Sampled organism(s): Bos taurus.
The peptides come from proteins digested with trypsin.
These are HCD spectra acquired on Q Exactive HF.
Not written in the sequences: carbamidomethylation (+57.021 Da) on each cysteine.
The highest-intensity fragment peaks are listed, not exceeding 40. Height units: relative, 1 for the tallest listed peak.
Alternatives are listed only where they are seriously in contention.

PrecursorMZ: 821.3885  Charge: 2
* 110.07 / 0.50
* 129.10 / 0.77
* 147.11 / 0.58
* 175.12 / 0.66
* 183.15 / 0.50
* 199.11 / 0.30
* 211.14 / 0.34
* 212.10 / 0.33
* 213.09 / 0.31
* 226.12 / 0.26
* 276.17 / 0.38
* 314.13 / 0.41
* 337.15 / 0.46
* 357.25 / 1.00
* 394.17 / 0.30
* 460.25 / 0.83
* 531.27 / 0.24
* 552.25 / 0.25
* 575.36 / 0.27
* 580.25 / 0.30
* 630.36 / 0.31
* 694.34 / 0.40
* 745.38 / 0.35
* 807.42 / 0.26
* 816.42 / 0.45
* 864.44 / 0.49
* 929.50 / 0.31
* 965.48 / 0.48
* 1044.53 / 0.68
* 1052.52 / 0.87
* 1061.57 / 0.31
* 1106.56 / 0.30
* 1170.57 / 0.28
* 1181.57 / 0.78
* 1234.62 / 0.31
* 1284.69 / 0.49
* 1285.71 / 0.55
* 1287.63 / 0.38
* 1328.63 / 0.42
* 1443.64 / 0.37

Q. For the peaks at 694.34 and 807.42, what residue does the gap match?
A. Here the gap is 113.08, a match for leucine or isoleucine (L/I) with its residue mass of 113.08.

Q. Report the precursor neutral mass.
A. 1640.762 Da, the result of (m/z minus 1.00728) times 2.

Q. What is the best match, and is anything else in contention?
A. TPDFESTGLYGAMPR
Conf.: 90%
Other contenders: none close

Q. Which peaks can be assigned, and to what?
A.
1052.52 → y10
1181.57 → y11
175.12 → y1
864.44 → y8
965.48 → y9
1328.63 → y12
314.13 → b3
694.34 → y6
1443.64 → y13
199.11 → b2
807.42 → y7
531.27 → y5